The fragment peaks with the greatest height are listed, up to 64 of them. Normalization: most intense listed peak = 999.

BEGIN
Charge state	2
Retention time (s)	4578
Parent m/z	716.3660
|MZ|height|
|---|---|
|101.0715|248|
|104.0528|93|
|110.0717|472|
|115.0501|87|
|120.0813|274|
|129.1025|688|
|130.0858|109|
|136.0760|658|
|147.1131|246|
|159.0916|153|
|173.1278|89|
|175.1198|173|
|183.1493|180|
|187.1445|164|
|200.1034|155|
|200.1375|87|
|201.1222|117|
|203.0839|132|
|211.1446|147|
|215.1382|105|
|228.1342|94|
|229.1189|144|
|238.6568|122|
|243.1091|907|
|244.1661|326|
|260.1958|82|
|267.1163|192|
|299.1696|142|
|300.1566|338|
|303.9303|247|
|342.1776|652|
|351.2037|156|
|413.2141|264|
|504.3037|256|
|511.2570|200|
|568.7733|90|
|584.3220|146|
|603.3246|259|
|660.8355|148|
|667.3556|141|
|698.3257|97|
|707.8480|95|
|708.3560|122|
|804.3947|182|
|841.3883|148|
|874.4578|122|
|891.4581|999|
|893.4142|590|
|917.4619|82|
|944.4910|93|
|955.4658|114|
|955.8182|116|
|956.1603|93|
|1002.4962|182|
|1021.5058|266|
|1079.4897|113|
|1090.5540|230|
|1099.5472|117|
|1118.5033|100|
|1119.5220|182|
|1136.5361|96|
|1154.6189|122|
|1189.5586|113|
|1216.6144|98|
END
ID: (+43.01)-AQVAQPGGDTIFGK
Match probability: 90%
Mods: carbamylation on the N-terminus | Chemical formula: C62H98N18O21 | Calculated mass: 1430.7154 Da | Mass error: +1.4 ppm | Backbone bonds with an ion: 7 of 13 | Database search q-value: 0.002 | Taxon: Mus musculus | Measured neutral mass: 1430.717 Da
Ion assignments: y1 +K 147.11, y3 +FG 351.20, y9 891.46, y11 +AQ 1090.55, b1 +(+43.01)-A 115.05, b2 +Q 243.11, b3 +V 342.18, b4 +A 413.21, y1-18 129.10, y1-17 130.09, y10-17 1002.50, prec-17^2+ 707.85, internal-QVA 299.17, imm Q 101.07, imm F 120.08, prec-17^2+ M+1 708.36

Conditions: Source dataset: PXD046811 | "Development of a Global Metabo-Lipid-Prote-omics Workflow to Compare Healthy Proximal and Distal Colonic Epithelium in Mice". The sample was obtained from Mus musculus. Experimental condition: genotype: wild type; health: healthy. Enzymatic digestion was performed using trypsin. The spectra come from Q Exactive HF-X, and fragmentation was by HCD.